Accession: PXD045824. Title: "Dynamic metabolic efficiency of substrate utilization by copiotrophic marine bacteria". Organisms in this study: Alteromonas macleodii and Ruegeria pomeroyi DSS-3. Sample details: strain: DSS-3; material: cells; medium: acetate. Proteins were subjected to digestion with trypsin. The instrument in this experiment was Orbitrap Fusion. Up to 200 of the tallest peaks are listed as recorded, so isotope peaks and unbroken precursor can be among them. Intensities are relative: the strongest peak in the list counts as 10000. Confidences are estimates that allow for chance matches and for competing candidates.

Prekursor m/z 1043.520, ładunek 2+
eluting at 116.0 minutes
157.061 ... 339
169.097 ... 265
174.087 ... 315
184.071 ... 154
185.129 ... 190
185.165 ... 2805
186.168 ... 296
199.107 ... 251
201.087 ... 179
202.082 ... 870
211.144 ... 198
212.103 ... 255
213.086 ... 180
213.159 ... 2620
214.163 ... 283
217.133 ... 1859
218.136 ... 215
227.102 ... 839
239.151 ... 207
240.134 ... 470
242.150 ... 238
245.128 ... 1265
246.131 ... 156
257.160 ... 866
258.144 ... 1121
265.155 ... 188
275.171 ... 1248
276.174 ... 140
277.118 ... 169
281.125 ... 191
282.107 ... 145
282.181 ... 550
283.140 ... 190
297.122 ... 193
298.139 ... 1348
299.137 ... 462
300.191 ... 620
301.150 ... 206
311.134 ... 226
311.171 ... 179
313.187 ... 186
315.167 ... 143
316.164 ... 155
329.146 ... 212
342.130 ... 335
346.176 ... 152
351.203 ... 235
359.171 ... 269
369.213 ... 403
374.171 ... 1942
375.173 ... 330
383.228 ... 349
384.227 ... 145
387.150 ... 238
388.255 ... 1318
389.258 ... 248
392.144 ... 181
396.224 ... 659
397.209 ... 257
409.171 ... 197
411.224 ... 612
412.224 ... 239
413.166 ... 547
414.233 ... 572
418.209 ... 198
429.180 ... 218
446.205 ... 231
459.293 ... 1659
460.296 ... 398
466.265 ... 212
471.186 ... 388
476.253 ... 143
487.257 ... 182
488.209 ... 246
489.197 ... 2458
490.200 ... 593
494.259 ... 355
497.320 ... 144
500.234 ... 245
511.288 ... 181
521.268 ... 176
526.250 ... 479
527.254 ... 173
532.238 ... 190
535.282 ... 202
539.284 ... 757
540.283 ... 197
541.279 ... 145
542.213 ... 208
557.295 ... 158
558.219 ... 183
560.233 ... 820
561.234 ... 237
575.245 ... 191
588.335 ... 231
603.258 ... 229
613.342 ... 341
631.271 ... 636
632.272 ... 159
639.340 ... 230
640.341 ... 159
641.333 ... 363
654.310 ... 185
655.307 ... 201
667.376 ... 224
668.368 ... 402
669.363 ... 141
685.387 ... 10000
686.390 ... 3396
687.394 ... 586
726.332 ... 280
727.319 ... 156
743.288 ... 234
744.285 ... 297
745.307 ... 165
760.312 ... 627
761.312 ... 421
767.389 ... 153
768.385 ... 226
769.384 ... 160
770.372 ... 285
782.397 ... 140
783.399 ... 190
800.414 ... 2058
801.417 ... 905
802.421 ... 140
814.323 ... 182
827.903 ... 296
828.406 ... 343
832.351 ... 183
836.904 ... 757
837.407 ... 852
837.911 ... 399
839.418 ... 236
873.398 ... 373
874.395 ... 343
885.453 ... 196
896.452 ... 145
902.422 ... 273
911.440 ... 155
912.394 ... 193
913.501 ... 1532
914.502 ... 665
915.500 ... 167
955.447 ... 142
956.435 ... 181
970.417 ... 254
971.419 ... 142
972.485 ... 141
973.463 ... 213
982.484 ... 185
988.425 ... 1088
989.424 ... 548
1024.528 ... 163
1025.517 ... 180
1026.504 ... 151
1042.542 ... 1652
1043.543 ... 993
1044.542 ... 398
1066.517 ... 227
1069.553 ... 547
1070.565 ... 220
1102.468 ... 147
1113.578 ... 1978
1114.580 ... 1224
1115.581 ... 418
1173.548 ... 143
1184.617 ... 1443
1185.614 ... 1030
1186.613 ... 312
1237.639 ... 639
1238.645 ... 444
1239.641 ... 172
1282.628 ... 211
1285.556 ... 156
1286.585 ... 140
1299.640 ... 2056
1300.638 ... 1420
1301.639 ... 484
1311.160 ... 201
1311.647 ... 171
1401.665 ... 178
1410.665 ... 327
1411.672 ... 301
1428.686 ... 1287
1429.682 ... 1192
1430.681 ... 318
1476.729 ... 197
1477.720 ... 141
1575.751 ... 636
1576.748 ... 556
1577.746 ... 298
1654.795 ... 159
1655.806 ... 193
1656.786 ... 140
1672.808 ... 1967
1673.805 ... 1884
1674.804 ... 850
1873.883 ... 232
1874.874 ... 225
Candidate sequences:
  LVSNPFEDAAELDPEALQK, probability 99%
Formula: C92H144N22O33
Matched intensity: 77%
Bond coverage: 15 of 18
Stretches of unproven order: L1-V2, A10-E11, Q18-K19
Fragment ions:
- internal-SN-CO, 174.087
- internal-SN-H2O, 184.071
- internal-AL, 185.129
- a2, 185.165
- a2 isotope, 186.168
- internal-PE-CO, 199.107
- internal-AE, 201.087
- internal-SN, 202.082
- internal-NP, 212.103
- internal-DP, 213.086
- b2, 213.159
- b2 isotope, 214.163
- internal-PF-CO, 217.133
- internal-PF-CO isotope, 218.136
- internal-PE, 227.102
- internal-LQ, 242.150
- internal-PF, 245.128
- internal-PF isotope, 246.131
- y2-H2O, 257.160
- y2-NH3, 258.144
- y2, 275.171
- y2 isotope, 276.174
- internal-FE, 277.118
- internal-SNP-H2O, 281.125
- b3-H2O, 282.181
- internal-VSN-H2O, 283.140
- internal-PEA, 298.139
- internal-SNP, 299.137
- b3, 300.191
- internal-VSN, 301.150
- internal-ALQ, 313.187
- internal-DPE, 342.130
- internal-NPF, 359.171
- internal-PFE, 374.171
- internal-PFE isotope, 375.173
- internal-EDAA, 387.150
- y3, 388.255
- y3 isotope, 389.258
- internal-FED, 392.144
- b4-H2O, 396.224
- b4-NH3, 397.209
- internal-PEAL, 411.224
- internal-PEAL isotope, 412.224
- internal-DPEA, 413.166
- b4, 414.233
- internal-SNPF, 446.205
- y4, 459.293
- y4 isotope, 460.296
- internal-PFED, 489.197
- internal-PFED isotope, 490.200
- b5-NH3, 494.259
- b5, 511.288
- internal-PEALQ, 539.284
- internal-PEALQ isotope, 540.283
- y10++, 557.295
- internal-PFEDA, 560.233
- internal-PFEDA isotope, 561.234
- y5, 588.335
- internal-PFEDAA, 631.271
- internal-PFEDAA isotope, 632.272
- b6-NH3, 641.333
- y6-H2O, 667.376
- y6, 685.387
- y6 isotope, 686.390
- y6 2nd isotope, 687.394
- b7-NH3, 770.372
- y7-H2O, 782.397
- y7, 800.414
- y7 isotope, 801.417
- y7 2nd isotope, 802.421
- y15-H2O++, 827.903
- y15-H2O++ isotope, 828.406
- y15++, 836.904
- y15++ isotope, 837.407
- y15++ 2nd isotope, 837.911
- b8, 902.422
- y8, 913.501
- y8 isotope, 914.502
- y8 2nd isotope, 915.500
- b9-H2O, 955.447
- b9-NH3, 956.435
- b9, 973.463
- y9-H2O, 1024.528
- y9-NH3, 1025.517
- y10, 1113.578
- y10 isotope, 1114.580
- y10 2nd isotope, 1115.581
- b11, 1173.548
- y11, 1184.617
- y11 isotope, 1185.614
- y11 2nd isotope, 1186.613
- y12, 1299.640
- y12 isotope, 1300.638
- y12 2nd isotope, 1301.639
- y13-H2O, 1410.665
- y13-H2O isotope, 1411.672
- y13, 1428.686
- y13 isotope, 1429.682
- y13 2nd isotope, 1430.681
- y14, 1575.751
- y14 isotope, 1576.748
- y14 2nd isotope, 1577.746
- y15-H2O, 1654.795
- y15-H2O isotope, 1655.806
- y15, 1672.808
- y15 isotope, 1673.805
- y15 2nd isotope, 1674.804
- y17, 1873.883
- y17 isotope, 1874.874